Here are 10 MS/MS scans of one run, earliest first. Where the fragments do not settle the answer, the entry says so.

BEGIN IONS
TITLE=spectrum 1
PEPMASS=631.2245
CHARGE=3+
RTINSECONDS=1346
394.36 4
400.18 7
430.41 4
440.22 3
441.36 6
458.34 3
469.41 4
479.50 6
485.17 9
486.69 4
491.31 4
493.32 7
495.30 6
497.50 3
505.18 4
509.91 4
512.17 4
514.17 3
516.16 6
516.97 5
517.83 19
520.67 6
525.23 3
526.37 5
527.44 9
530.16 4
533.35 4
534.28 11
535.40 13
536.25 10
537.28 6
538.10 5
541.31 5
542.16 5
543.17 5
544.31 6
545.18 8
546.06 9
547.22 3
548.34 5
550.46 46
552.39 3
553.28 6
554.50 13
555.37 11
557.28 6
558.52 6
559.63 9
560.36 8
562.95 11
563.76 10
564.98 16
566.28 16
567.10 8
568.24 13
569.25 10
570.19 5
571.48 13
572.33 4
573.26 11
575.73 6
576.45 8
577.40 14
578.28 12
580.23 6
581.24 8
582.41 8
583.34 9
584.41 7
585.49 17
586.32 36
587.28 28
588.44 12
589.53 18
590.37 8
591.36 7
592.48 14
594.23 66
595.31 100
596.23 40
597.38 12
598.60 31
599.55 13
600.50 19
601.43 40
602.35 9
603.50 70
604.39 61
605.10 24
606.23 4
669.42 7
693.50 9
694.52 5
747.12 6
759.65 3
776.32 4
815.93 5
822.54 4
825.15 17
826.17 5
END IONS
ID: RENPPVEDS(+79.97)S(+79.97)DEDDK
Confidence in the match: highly likely, 85%
What each peak is: 594.23 [b5] | 598.60 [parent-H3PO4^3] | 400.18 [b3]

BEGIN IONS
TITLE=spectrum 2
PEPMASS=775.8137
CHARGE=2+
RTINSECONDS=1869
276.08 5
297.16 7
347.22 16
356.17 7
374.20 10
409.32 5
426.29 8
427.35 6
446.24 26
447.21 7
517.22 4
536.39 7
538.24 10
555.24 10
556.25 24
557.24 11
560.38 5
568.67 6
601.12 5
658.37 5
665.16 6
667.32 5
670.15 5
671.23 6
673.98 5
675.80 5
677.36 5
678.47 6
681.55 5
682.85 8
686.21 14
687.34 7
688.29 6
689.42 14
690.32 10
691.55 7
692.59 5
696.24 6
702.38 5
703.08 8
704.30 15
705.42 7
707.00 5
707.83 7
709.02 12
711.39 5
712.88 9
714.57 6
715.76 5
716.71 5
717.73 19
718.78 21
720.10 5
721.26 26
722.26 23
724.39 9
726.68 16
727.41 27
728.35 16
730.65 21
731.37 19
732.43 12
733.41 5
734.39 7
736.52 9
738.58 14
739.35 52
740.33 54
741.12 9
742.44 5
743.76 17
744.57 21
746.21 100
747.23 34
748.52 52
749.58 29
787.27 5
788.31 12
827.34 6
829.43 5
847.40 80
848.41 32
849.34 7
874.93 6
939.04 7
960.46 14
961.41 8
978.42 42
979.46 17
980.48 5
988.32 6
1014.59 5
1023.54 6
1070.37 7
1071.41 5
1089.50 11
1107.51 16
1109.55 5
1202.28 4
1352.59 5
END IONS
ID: QADEEMTGY(+79.97)VATR
Confidence in the match: almost certain, 99%
What each peak is: 746.21 [y6] | 847.40 [y7] | 978.42 [y8] | 747.23 [y6 M+1] | 848.41 [y7 M+1] | 446.24 [y4] | 556.25 [b5-NH3] | 979.46 [y8 M+1] | 347.22 [y3] | 1107.51 [y9] | 704.30 [b6] | 960.46 [y8-H2O] | 689.42 [y5] | 686.21 [b6-H2O] | 788.31 [b7-NH3] | 557.24 [b5-NH3 M+1] | 1089.50 [y9-H2O] | 555.24 [b5-H2O] | 426.29 [b4-H2O] | 297.16 [b3-H2O] | 705.42 [b6 M+1] | 447.21 [y4 M+1] | 671.23 [y5-H2O] | 829.43 [y7-H2O] | 787.27 [b7-H2O] | 276.08 [y2]

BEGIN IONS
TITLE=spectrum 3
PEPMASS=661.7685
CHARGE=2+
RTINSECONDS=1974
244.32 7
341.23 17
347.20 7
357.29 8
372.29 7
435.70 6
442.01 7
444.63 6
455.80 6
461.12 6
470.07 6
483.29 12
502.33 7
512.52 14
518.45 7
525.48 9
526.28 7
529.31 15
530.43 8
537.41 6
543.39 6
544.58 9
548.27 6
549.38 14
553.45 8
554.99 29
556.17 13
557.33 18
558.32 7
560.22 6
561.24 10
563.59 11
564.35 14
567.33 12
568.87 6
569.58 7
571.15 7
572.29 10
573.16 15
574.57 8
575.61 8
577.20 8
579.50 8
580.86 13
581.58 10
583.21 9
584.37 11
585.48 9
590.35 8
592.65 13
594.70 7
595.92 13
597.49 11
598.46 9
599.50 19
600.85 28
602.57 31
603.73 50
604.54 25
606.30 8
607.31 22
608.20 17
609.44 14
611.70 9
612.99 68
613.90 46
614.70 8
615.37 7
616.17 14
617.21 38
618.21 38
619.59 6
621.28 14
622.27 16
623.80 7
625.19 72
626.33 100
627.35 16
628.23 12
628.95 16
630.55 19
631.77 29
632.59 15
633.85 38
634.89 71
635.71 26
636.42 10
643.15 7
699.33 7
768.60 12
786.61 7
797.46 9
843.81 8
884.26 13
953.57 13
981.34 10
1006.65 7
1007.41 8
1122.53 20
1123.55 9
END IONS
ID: TVS(+79.97)ASS(+79.97)TGDLPK
Confidence in the match: about even, 55%
Also possible: TVS(+79.97)AS(+79.97)STGDLPK, less likely, 10%; T(+79.97)VSASS(+79.97)TGDLPK, less likely, 10%; TVS(+79.97)ASST(+79.97)GDLPK, less likely, 10%
Same sequence; the site is what is uncertain.
What each peak is, assuming the first: 612.99 [parent-H3PO4^2] | 1122.53 [y10] | 341.23 [b4-H3PO4] | 529.31 [y5] | 884.26 [y8] | 981.34 [b10-H3PO4] | 797.46 [y7] | 357.29 [y3] | 244.32 [y2] | 699.33 [y7-H3PO4]

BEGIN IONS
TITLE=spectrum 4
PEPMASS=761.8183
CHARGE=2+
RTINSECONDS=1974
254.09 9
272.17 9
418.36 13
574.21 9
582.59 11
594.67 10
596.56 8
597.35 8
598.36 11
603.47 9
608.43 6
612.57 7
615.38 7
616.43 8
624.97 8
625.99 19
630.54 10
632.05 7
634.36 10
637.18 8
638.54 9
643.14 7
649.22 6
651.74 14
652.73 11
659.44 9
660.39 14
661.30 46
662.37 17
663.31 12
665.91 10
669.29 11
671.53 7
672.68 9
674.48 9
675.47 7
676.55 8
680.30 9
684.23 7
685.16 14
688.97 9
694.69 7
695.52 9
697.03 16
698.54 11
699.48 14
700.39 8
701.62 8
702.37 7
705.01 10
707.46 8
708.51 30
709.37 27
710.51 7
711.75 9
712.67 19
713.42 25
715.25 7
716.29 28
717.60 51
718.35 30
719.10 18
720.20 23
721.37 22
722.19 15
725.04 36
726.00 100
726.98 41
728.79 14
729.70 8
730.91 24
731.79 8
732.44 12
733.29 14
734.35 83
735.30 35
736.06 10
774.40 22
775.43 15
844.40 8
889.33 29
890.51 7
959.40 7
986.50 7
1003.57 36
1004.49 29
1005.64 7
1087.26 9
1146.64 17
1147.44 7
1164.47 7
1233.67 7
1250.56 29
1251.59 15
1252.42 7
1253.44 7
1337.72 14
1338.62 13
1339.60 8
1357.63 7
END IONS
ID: SPSSC[+58.0055]NDLY[+79.9663]ATVK
Confidence in the match: highly likely, 90%
What each peak is: 661.30 [y5] | 1003.57 [y8] | 1004.49 [y8 M+1] | 889.33 [y7] | 774.40 [y6] | 662.37 [y5 M+1] | 418.36 [y4] | 634.36 [b6] | 1087.26 [b9-H2O] | 254.09 [b3-H2O] | 272.17 [b3] | 844.40 [b8-H2O] | 890.51 [y7 M+1] | 1233.67 [y10-H2O] | 1164.47 [y9] | 986.50 [y8-NH3]

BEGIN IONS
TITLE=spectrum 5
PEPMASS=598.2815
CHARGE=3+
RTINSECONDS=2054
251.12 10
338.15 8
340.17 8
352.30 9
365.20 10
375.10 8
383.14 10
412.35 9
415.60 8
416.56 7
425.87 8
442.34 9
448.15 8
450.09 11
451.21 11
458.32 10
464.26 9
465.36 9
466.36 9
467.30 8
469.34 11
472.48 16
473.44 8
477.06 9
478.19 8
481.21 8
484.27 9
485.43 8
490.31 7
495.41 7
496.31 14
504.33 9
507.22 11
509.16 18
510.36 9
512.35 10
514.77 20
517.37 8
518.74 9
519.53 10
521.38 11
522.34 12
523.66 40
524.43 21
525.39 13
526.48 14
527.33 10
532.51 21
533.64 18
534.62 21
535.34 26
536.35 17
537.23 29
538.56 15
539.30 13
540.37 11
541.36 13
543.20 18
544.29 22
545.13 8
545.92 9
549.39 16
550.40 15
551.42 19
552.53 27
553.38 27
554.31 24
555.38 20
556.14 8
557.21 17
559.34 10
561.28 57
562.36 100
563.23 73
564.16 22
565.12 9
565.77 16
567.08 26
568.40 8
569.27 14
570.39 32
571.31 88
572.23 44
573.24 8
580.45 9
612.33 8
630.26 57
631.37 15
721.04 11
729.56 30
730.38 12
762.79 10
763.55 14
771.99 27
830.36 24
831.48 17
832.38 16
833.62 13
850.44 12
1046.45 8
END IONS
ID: HLSPY(+79.97)ATLTVGDSSHK
Confidence in the match: highly likely, 90%
Also possible: HLS(+79.97)PYATLTVGDSSHK, less likely, 10%
Same sequence; the site is what is uncertain.
What each peak is, assuming the first: 630.26 [y6] | 523.66 [b9-H2O^2] | 771.99 [y14^2] | 830.36 [y8] | 472.48 [y9^2] | 631.37 [y6 M+1] | 850.44 [b7] | 458.32 [y4] | 251.12 [b2] | 425.87 [b7^2] | 375.10 [b6^2] | 338.15 [b3] | 415.60 [y8^2]

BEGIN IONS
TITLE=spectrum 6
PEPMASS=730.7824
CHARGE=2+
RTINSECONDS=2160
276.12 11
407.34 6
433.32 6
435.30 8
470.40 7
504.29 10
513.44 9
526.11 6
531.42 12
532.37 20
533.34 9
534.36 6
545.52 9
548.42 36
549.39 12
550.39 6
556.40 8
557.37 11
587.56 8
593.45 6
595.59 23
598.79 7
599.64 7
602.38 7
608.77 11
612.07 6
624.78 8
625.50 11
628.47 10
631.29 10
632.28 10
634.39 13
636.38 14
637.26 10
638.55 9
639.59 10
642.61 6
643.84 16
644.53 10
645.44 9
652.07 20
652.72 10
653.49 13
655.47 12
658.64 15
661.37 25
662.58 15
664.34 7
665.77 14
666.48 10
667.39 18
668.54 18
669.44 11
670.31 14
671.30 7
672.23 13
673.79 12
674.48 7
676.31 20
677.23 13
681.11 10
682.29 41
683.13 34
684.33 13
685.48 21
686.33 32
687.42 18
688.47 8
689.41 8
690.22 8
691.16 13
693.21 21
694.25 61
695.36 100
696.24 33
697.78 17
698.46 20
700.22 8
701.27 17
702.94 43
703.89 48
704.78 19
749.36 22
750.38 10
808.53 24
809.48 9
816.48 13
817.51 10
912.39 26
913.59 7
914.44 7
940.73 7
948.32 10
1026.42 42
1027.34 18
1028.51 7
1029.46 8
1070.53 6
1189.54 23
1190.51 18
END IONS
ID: TGLYNYY(+79.97)DDEK
Confidence in the match: highly likely, 85%
Also possible: TGLYNY(+79.97)YDDEK, less likely, 10%
Same sequence; the site is what is uncertain.
What each peak is, assuming the first: 695.36 [b6-NH3] | 1026.42 [y7] | 696.24 [b6-NH3 M+1] | 912.39 [y6] | 1189.54 [y8] | 595.59 [y8^2] | 749.36 [y5] | 532.37 [b5-NH3] | 652.07 [y9^2] | 1190.51 [y8 M+1] | 1027.34 [y7 M+1] | 531.42 [b5-H2O] | 276.12 [y2] | 750.38 [y5 M+1] | 533.34 [b5-NH3 M+1] | 435.30 [b4] | 407.34 [a4] | 1070.53 [b8]

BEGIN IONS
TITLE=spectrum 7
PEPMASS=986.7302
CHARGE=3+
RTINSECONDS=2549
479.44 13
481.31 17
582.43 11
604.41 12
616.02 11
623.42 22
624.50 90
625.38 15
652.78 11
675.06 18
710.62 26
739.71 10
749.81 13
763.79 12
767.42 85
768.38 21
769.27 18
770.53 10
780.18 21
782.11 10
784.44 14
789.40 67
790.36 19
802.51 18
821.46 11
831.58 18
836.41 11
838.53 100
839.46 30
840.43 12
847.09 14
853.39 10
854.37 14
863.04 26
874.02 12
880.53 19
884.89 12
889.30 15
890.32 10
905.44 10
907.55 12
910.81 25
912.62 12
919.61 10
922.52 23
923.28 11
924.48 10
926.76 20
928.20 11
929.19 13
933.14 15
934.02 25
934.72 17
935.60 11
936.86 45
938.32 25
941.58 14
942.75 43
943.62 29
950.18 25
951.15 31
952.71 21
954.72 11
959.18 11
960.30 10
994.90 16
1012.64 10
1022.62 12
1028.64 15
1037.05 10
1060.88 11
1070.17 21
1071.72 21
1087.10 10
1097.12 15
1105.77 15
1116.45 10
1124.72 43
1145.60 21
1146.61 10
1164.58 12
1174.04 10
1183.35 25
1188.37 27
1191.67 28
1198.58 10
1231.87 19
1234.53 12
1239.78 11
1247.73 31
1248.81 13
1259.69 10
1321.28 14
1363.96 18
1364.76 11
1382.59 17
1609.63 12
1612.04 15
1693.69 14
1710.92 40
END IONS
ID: SSSSNLGADDGY[+79.9663]M[+15.9949]PMTPGAALAGSGSGSC[+58.0055]R
Confidence in the match: more likely than not, 70%
Also possible: S[+79.9663]SSSNLGADDGYM[+15.9949]PMTPGAALAGSGSGSC[+58.0055]R, less likely, 5%
Same sequence; the site is what is uncertain.
What each peak is, assuming the first: 624.50 [y6] | 789.40 [y17^2] | 1124.72 [b23^2] | 1710.92 [b16] | 863.04 [y18^2] | 952.71 [y10] | 625.38 [y6 M+1] | 933.14 [b18^2] | 1609.63 [b15] | 1234.53 [b12] | 821.46 [y9-H2O]

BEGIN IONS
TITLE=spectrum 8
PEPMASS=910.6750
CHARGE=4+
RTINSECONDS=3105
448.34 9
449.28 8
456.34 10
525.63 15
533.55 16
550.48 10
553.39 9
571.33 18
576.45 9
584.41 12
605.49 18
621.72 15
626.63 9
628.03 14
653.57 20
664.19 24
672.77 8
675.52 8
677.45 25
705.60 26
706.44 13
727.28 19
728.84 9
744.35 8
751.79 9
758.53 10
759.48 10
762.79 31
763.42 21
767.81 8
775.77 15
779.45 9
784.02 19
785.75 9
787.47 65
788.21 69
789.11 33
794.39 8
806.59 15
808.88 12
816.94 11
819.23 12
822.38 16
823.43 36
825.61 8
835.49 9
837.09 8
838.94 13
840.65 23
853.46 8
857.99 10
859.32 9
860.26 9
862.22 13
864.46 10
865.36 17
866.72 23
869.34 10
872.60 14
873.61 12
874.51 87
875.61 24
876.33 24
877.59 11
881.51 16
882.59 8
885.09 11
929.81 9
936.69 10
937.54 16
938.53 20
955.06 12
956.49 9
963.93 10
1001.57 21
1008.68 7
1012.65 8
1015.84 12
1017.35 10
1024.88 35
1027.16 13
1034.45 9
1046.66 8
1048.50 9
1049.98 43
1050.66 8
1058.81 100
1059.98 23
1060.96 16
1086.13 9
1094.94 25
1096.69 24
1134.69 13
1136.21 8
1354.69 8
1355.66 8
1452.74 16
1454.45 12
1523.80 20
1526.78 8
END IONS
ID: LAS[+79.9663]PSGSTSSGLEVVAPEGTSAPGGGPGTLDDSATIC[+58.0055]R
Confidence in the match: about even, 45%
Also possible: LASPSGS[+79.9663]TSSGLEVVAPEGTSAPGGGPGTLDDSATIC[+58.0055]R, less likely, 15%; LASPS[+79.9663]GSTSSGLEVVAPEGTSAPGGGPGTLDDSATIC[+58.0055]R, less likely, 10%; LASPSGSTS[+79.9663]SGLEVVAPEGTSAPGGGPGTLDDSATIC[+58.0055]R, less likely, 5%
Same sequence; the site is what is uncertain.
What each peak is, assuming the first: 1058.81 [y22^2] | 788.21 [y16^2] | 823.43 [y7] | 1024.88 [b22-H2O^2] | 763.42 [b8-H2O] | 1523.80 [b16] | 938.53 [y8] | 1452.74 [b15] | 550.48 [y4] | 1355.66 [b15-H3PO4 M+1] | 1012.65 [b11] | 1354.69 [b15-H3PO4]

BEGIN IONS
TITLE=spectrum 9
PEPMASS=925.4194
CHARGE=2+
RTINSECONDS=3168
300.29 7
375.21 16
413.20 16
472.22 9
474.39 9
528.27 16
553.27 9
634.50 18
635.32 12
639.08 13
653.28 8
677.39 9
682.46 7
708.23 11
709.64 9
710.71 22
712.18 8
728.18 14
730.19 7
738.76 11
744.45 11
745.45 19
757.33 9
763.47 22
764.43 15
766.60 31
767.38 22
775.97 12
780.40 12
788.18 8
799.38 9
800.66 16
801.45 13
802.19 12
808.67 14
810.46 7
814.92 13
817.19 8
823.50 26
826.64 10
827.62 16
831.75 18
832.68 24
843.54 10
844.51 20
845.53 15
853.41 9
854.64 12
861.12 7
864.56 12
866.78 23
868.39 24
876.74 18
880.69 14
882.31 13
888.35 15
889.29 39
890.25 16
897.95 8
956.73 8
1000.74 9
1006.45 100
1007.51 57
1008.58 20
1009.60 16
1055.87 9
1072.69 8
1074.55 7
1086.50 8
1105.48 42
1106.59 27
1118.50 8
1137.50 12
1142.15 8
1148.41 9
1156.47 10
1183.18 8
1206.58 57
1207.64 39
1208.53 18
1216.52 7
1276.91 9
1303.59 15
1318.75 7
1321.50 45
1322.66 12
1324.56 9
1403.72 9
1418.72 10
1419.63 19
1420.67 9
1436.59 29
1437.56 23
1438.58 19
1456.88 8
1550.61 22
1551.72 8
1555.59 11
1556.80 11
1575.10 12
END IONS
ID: VSLLDDTVY[+79.9663]EC[+58.0055]VVEK
Confidence in the match: highly likely, 90%
What each peak is: 1007.51 [y7] | 1207.64 [y9] | 1106.59 [y8] | 832.68 [y13^2] | 1550.61 [y12] | 1008.58 [y7 M+1] | 1419.63 [y11-H2O] | 1208.53 [y9 M+1] | 528.27 [b5] | 375.21 [y3] | 764.43 [y6] | 775.97 [y12^2] | 1322.66 [y10] | 1556.80 [b13-H2O] | 744.45 [b7] | 843.54 [b8] | 474.39 [y4] | 1086.50 [b9] | 1551.72 [y12 M+1] | 300.29 [b3]

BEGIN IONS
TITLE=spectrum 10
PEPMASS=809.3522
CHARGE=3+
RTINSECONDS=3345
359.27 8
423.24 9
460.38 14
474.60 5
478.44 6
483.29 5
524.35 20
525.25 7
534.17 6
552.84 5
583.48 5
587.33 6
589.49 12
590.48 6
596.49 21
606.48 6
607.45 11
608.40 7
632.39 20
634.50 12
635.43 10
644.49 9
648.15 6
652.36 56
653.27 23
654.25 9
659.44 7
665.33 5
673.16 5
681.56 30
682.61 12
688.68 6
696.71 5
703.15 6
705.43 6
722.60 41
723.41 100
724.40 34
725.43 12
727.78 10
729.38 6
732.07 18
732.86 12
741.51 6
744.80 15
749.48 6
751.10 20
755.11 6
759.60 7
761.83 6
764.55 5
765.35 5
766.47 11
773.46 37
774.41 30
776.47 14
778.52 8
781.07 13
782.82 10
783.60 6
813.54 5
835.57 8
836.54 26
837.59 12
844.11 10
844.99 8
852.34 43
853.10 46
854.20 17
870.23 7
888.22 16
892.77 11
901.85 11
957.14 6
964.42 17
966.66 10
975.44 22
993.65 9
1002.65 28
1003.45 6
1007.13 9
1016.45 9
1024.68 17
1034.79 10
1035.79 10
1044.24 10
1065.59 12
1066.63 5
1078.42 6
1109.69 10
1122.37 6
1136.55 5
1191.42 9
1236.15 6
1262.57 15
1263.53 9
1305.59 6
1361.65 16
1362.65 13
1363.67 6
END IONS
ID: ASYGVEDPEY(+79.97)AVTQLAQTTM(+15.99)R
Confidence in the match: almost certain, 98%
What each peak is: 723.41 [y6] | 652.36 [y5] | 853.10 [y14^2] | 852.34 [b15^2] | 724.40 [y6 M+1] | 681.56 [b12^2] | 1002.65 [b18^2] | 836.54 [y7] | 653.27 [y5 M+1] | 596.49 [b10^2] | 524.35 [y4] | 732.07 [b13^2] | 1024.68 [y17^2] | 1361.65 [b12] | 888.22 [b16^2] | 1262.57 [b11] | 460.38 [b5-H2O] | 1362.65 [b12 M+1] | 837.59 [y7 M+1] | 1065.59 [y9] | 607.45 [b6] | 1044.24 [b19-H2O^2 or y18-H2O^2] | 423.24 [y3] | 1263.53 [b11 M+1] | 1191.42 [b10] | 993.65 [b18-H2O^2] | 525.25 [y4 M+1] | 478.44 [b5] | 705.43 [y6-H2O] | 587.33 [b10-H2O^2] | 1066.63 [y9 M+1]

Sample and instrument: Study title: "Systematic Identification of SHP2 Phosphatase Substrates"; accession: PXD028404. The analysed material came from Homo sapiens. Recorded for this sample: strain: HEK293 SHP2 knockout; material: cells; genotype: wild-type SHP2; treatment: EGF; extract: global, PT66 phosphotyrosine antibody and PolyMAC enrichment. Protease: trypsin. MS instrument: LTQ Orbitrap Velos | fragmentation: CID. Fragment m/z values are accurate only to about 0.5.